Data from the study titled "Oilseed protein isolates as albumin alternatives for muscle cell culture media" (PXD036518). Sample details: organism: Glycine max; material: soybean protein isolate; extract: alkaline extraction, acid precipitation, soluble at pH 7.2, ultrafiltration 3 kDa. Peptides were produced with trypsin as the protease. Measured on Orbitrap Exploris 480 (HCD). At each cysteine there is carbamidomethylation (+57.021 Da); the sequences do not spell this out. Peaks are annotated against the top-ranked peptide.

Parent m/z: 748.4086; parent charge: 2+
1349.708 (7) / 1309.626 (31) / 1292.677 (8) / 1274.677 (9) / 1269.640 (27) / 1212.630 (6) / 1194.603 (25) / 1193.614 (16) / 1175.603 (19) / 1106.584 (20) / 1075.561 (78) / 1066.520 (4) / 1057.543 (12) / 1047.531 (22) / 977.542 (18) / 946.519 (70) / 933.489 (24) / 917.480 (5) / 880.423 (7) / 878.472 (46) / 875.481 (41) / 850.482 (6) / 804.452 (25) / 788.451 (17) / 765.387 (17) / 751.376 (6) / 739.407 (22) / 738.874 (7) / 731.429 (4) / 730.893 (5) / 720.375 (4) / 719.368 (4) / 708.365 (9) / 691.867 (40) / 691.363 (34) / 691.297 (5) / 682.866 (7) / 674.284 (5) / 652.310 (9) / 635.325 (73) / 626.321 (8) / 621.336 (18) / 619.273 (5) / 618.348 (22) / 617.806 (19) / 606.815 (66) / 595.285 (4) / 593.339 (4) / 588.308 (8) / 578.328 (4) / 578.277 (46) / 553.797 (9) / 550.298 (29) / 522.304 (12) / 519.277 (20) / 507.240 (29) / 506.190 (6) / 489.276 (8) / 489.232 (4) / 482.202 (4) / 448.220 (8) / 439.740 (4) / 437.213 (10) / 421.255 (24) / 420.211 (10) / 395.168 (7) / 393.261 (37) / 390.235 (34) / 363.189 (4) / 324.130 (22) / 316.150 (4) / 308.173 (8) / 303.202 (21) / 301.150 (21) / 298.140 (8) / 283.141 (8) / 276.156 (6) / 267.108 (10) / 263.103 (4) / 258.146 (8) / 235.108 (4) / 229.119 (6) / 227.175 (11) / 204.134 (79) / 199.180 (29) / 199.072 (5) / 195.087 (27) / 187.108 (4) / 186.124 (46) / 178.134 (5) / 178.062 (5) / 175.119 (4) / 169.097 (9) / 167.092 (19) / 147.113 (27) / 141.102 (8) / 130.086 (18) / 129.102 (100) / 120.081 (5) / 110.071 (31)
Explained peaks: 147.113 -> y1 +K; 204.134 -> y2 +G; 303.202 -> y3 +V; 390.235 -> y4 +S; 519.277 -> y5 +E; 618.348 -> y6 +V; 731.429 -> y7 +I; 788.451 -> y8 +G; 875.481 -> y9 +S; 946.519 -> y10 +A; 1075.561 -> y11 +E; 1212.630 -> y12 +H; 606.815 -> y12^2; 1269.640 -> y13 +G; 635.325 -> y13^2; 691.867 -> y14^2 +L; 227.175 -> b2 +IL; 421.255 -> b4 +GH; 550.298 -> b5 +E; 621.336 -> b6 +A; 708.365 -> b7 +S; 765.387 -> b8 +G; 878.472 -> b9 +I; 439.740 -> b9^2; 977.542 -> b10 +V; 489.276 -> b10^2; 1106.584 -> b11 +E; 553.797 -> b11^2; 1193.614 -> b12 +S; 1292.677 -> b13 +V; 1349.708 -> b14 +G; 129.102 -> y1-H2O; 130.086 -> y1-NH3; 186.124 -> y2-H2O; 187.108 -> y2-NH3; 1057.543 -> y11-H2O; 1194.603 -> y12-H2O; 626.321 -> y13-H2O^2; 682.866 -> y14-H2O^2; 1175.603 -> b12-H2O; 588.308 -> b12-H2O^2; 1274.677 -> b13-H2O; 199.180 -> a2; 393.261 -> a4; 522.304 -> a5; 593.339 -> a6; 850.482 -> a9; 739.407 -> p-H2O^2; 167.092 -> internal GH-CO; 195.087 -> internal GH; 229.119 -> internal VE; 258.146 -> internal SGI; 267.108 -> internal HE; 298.140 -> internal VES-H2O; 308.173 -> internal LGH; 316.150 -> internal VES; 324.130 -> internal GHE; 395.168 -> internal GHEA; 437.213 -> internal LGHE; 110.071 -> immonium H
Top hit: ILGHEASGIVESVGK (0.99)
Modifications: none | Molecular formula: C65H110N18O22 | Monoisotopic mass: 1494.8042 Da | Precursor mass error: -1.0 ppm | Share of listed intensity explained: 77% | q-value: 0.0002